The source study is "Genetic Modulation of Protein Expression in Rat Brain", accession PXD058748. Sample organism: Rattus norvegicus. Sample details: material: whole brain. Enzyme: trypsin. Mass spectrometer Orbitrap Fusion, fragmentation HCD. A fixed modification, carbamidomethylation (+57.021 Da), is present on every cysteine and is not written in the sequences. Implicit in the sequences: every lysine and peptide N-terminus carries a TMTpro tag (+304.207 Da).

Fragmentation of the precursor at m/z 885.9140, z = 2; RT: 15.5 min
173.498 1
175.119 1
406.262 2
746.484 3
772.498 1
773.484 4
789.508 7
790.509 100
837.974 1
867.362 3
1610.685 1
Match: GGALEGDSQECTSR, probability 60%
What each peak is: 175.119: y1; 867.362: y7